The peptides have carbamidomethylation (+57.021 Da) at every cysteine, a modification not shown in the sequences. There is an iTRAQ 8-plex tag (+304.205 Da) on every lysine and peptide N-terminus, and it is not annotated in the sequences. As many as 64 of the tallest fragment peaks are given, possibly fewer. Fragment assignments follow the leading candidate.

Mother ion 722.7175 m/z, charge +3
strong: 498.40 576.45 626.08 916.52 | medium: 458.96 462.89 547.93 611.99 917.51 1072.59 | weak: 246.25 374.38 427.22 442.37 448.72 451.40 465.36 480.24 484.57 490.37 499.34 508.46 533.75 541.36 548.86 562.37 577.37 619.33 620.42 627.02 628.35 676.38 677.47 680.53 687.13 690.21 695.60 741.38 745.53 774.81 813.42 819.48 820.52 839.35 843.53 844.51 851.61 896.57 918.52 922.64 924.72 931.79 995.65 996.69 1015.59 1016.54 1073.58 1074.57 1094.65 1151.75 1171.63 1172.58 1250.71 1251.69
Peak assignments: [(246.25, "y2 +AR"), (490.37, "y4 +DE"), (619.33, "y5 +E"), (819.48, "y7 +LS"), (916.52, "y8 +P"), (458.96, "y8^2+"), (1015.59, "y9 +V"), (508.46, "y9^2+"), (1072.59, "y10 +G"), (1171.63, "y11 +V"), (442.37, "b1 +H"), (541.36, "b2 +V"), (628.35, "b3 +S"), (924.72, "b7"), (462.89, "b7^2+"), (995.65, "b8 +A"), (498.40, "b8^2+"), (1094.65, "b9 +V"), (547.93, "b9^2+"), (1151.75, "b10 +G"), (576.45, "b10^2+"), (1250.71, "b11 +V"), (626.08, "b11^2+"), (620.42, "y5 iso1"), (820.52, "y7 iso1"), (917.51, "y8 iso1"), (1016.54, "y9 iso1"), (1073.58, "y10 iso1"), (1172.58, "y11 iso1"), (1251.69, "b11 iso1")]
Likeliest peptide: HVSPAGAAVGVPLSEDEAR - 99%
Theoretical neutral mass: 2165.1383 Da
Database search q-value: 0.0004
Order not shown by the fragments: P4-A7, L13-S14, D16-E17, A18-R19

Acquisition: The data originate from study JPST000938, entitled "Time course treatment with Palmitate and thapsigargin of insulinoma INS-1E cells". This one is from Rattus rattus. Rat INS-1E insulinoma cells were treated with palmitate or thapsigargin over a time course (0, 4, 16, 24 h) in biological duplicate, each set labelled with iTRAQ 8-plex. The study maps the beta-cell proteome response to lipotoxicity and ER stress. The sample: material: INS-1E insulinoma cells; strain: INS-1E. The protease used was trypsin. MS/MS on LTQ Orbitrap Velos, fragmentation by CID. Fragment m/z values are accurate only to about 0.5.